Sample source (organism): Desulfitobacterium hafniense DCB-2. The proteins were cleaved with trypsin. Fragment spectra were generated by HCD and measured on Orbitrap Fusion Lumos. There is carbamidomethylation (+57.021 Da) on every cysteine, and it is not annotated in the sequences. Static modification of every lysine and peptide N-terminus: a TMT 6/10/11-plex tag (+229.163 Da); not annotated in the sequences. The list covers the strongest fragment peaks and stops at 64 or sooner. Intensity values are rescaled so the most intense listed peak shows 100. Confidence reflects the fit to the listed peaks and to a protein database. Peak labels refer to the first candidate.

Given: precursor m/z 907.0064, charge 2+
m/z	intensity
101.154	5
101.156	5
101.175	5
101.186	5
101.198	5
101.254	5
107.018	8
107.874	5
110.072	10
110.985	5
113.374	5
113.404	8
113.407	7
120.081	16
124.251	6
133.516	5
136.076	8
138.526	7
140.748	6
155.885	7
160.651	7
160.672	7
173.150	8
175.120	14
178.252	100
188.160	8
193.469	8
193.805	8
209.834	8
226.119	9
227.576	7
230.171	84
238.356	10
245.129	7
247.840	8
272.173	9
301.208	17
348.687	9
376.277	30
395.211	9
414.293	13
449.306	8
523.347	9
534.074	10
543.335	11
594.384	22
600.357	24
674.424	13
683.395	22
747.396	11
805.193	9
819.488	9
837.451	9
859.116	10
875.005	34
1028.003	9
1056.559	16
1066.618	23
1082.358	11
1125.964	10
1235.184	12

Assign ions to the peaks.
y1 +K at 376.277, y2 +F at 523.347, y3 +A at 594.384, y7 at 1066.618, b1 +A at 301.208, b2 +L at 414.293, b3 +E at 543.335, b4 +G at 600.357, b5 +M[Oxidation] at 747.396, b5-CH4SO at 683.395, b8-CH4SO at 1056.559, parent-CH4SO 2+ at 875.005, imm(F) at 120.081, cleaved tag at 230.171

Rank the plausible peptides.
1. ALEGM[Oxidation]PFEVAFK (near certain, 99%)

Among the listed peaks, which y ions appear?
y1, y2, y3 and y7.

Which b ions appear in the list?
b1, b2, b3, b4 and b5.

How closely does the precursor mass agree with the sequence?
theoretical_mz=907.0021; error=+4.7 ppm.